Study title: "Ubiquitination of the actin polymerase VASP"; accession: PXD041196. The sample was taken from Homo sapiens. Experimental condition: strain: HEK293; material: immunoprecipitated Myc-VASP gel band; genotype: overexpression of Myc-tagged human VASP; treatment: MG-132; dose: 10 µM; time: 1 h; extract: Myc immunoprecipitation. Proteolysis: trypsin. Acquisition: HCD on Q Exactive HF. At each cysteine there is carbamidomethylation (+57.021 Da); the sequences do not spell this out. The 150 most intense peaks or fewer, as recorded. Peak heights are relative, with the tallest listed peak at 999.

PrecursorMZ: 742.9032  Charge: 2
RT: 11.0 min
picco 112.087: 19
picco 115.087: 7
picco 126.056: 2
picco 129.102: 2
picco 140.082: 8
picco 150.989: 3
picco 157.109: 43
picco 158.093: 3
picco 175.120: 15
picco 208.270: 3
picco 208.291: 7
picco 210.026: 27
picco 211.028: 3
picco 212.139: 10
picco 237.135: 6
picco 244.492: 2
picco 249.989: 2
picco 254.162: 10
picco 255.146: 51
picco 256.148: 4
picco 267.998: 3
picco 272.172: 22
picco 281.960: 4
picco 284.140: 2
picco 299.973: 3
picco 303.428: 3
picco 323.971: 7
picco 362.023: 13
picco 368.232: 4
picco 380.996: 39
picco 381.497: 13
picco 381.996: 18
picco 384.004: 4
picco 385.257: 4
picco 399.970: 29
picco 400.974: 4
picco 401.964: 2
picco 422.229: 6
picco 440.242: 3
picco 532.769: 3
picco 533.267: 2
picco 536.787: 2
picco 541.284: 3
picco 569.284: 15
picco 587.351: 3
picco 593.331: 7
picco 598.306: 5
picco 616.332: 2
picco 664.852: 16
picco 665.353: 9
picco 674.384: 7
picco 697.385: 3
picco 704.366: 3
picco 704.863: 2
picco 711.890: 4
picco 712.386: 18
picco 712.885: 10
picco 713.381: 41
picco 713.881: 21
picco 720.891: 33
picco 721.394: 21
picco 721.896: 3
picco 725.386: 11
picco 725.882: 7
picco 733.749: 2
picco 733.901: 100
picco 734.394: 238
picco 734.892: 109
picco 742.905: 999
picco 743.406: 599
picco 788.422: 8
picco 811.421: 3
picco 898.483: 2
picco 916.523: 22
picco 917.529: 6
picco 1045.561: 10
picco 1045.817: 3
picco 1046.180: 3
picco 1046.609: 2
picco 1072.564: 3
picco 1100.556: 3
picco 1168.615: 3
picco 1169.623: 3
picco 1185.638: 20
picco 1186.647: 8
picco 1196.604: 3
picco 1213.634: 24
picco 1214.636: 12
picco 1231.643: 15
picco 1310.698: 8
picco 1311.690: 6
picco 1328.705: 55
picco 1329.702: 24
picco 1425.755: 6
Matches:
#1 RPWEKNSTTLPR (0.99)
Modifications: none
Calculated monoisotopic mass: 1483.7896 Da
Mass error: +1.5 ppm
Share of listed intensity explained: 85%
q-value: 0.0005
Organism: Homo sapiens
Observed mass: 1483.792 Da
Order taken from the database: none
Fragment matches:
- imm R-NH3, 112.087
- y1-H2O, 157.109
- y1-NH3, 158.093
- y1, 175.120
- b2-NH3, 237.135
- b2, 254.162
- y2-NH3, 255.146
- y2-NH3 M+1, 256.148
- y2, 272.172
- int. PW, 284.140
- y3-NH3, 368.232
- y3, 385.257
- b3-H2O, 422.229
- b3, 440.242
- b4, 569.284
- y5, 587.351
- y10 2+, 616.332
- y11 2+, 664.852
- y11 2+ M+1, 665.353
- y6, 674.384
- b5, 697.385
- precursor-H2O 2+, 733.901
- precursor-NH3 2+, 734.394
- precursor-NH3 2+ M+1, 734.892
- precursor 2+, 742.905
- precursor 2+ M+1, 743.406
- y7, 788.422
- b6, 811.421
- y8, 916.523
- y8 M+1, 917.529
- y9, 1045.561
- b9, 1100.556
- a10, 1185.638
- a10 M+1, 1186.647
- b10-NH3, 1196.604
- b10, 1213.634
- b10 M+1, 1214.636
- y10, 1231.643
- b11, 1310.698
- b11 M+1, 1311.690
- y11, 1328.705
- y11 M+1, 1329.702